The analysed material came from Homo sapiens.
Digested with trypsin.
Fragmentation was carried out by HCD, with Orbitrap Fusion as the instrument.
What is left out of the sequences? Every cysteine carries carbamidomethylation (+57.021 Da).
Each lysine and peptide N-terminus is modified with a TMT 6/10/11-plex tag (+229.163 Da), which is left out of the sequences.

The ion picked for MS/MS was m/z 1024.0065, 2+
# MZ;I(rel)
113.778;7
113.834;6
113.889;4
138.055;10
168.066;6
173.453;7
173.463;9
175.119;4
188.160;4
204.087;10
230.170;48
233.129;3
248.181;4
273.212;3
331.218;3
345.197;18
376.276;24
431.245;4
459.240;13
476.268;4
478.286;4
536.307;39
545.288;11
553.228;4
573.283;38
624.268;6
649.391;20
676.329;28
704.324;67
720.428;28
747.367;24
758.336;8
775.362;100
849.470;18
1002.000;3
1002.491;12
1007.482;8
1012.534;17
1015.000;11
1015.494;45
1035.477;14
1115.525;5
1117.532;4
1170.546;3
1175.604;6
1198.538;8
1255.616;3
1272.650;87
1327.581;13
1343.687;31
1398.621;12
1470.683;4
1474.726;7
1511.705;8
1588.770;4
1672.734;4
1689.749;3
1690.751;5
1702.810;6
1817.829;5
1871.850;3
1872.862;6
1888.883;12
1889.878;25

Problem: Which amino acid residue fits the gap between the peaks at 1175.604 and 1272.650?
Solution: Spacing 97.046 -> proline (P), residue mass 97.053.

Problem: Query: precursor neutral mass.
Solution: Multiplying (m/z − 1.00728) by 2 gives a neutral mass of 2045.998 Da.

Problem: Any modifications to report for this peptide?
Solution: No modifications to list.

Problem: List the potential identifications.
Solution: DNNMAPYYEALCK (99%)

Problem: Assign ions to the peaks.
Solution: {"230.17": "cleaved tag", "345.20": "b1", "376.28": "y1", "431.25": "a2", "459.24": "b2", "536.31": "y2", "545.29": "a3", "553.23": "int(PYYE)", "573.28": "b3", "624.27": "int(PYYEA)", "649.39": "y3", "676.33": "a4", "704.32": "b4", "720.43": "y4", "747.37": "a5", "758.34": "b5-NH3", "775.36": "b5", "849.47": "y5", "1007.48": "a7", "1012.53": "y6", "1015.00": "precursor-H2O^2", "1015.49": "precursor-NH3^2", "1035.48": "b7", "1170.55": "a8", "1175.60": "y7", "1198.54": "b8", "1255.62": "y8-NH3", "1272.65": "y8", "1327.58": "b9", "1343.69": "y9", "1398.62": "b10", "1474.73": "y10", "1511.71": "b11", "1588.77": "y11", "1702.81": "y12"}

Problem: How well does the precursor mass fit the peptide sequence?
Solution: Computed m/z 1024.0051, giving +1.4 ppm error.